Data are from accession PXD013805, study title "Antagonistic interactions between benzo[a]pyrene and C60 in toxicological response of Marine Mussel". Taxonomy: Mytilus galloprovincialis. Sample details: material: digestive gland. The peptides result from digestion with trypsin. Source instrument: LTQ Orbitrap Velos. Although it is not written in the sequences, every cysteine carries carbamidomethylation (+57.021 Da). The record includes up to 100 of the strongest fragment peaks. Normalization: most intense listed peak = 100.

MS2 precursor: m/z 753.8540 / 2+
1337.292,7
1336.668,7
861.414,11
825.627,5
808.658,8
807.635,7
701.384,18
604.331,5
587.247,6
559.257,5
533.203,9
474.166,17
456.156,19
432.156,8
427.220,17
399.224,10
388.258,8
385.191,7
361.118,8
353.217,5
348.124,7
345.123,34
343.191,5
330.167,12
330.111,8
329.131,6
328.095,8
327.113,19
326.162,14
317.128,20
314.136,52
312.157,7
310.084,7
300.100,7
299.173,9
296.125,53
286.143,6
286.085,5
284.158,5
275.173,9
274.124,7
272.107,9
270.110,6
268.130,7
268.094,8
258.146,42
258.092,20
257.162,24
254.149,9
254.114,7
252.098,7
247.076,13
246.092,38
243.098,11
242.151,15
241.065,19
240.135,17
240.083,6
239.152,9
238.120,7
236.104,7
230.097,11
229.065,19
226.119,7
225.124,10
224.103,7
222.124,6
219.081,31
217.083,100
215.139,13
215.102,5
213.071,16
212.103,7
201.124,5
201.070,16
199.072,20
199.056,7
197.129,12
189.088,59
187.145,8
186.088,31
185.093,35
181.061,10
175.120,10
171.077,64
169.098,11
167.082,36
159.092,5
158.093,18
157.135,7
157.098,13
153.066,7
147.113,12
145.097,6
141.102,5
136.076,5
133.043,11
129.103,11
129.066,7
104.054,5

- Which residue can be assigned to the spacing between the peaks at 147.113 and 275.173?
  The residue matching the gap of 128.060 is glutamine (Q), residue mass 128.059.

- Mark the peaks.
  104.054: M immonium; 129.103: y1-H2O; 133.043: C(cam) immonium; 147.113: y1; 189.088: a2; 199.072: b2-H2O; 217.083: b2; 257.162: y2-H2O; 258.146: y2-NH3; 275.173: y2; 296.125: int. PSE-H2O; 299.173: int. NAI; 312.157: int. SEL-H2O; 314.136: int. PSE; 317.128: int. MNA; 327.113: int. CPS-H2O; 330.111: b3-H2O; 330.167: int. SEL; 345.123: int. CPS; 348.124: b3; 361.118: int. DMN; 388.258: y3; 427.220: int. PSEL; 432.156: int. DMNA; 474.166: int. CPSE; 533.203: b5; 604.331: y5; 701.384: y6; 861.414: y7

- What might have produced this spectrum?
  {"TDMNAICPSELQK": "almost certain"}